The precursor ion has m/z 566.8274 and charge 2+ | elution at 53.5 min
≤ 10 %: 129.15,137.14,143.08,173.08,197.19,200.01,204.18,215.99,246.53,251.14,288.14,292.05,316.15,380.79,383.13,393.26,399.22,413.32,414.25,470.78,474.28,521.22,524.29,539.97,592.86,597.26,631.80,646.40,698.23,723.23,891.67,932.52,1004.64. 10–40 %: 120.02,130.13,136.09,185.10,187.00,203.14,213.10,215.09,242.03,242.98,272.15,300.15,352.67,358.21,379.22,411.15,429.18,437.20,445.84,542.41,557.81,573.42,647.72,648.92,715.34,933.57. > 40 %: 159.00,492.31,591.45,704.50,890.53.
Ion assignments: 185.10 y1; 242.03 y2; 379.22 y3; 492.31 y4; 591.45 y5; 704.50 y6; 352.67 y6++; 890.53 y7; 445.84 y7++; 429.18 b3; 542.41 b4; 411.15 b3-H2O; 524.29 b4-H2O; 215.09 a2; 557.81 parent-H2O++; 159.00 imm. W
Assignment: ELWLVIHGR(+10)
Confidence in the match: almost certain, 99%
Calculated monoisotopic mass: 1131.6428 Da; Share of listed intensity explained: 56%; From protein: Cytochrome b5 type B (CYB5B, O43169); Species: Homo sapiens

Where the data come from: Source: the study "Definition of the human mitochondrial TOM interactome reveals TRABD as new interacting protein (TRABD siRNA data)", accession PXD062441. The sample analysed here came from Homo sapiens. Conditions of this sample: strain: HEK293 Flp-In T-REx; material: whole cell lysate; medium: SILAC DMEM high glucose with 10% dialyzed FBS; time: 72 h after siRNA transfection; silac mix: TRABD siRNA versus non-targeting siRNA. Proteins were subjected to digestion with trypsin. The spectra come from Orbitrap Ascend, and fragmentation was by HCD. The fragment scans are low resolution (about ±0.5 m/z).